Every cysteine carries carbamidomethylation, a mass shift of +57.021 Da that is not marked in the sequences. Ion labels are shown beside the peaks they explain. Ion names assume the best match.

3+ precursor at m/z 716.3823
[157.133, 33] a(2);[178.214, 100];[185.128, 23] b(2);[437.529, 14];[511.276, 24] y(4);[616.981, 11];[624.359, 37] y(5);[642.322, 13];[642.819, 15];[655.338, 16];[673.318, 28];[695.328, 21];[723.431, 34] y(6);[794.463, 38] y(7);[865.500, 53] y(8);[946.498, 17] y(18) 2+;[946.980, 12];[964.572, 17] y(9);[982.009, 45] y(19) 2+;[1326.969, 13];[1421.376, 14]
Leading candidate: AIAGGDEK[GG]GAAQVAAVLAQHR (prob. 0.90)
PTMs: a diglycine remnant of ubiquitin on K8 | Molecular formula: C90H151N31O30 | Theoretical neutral mass: 2146.1243 Da | Explained intensity: 55% | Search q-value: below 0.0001 | Organism: Homo sapiens

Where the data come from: This sample is of Homo sapiens origin. Sample details: strain: HEK293T; material: cells; genotype: mysterin wild type overexpression; extract: K-ε-GG ubiquitin remnant peptide enrichment. Digestion of the proteins employed trypsin. These are HCD spectra acquired on Orbitrap Fusion Lumos.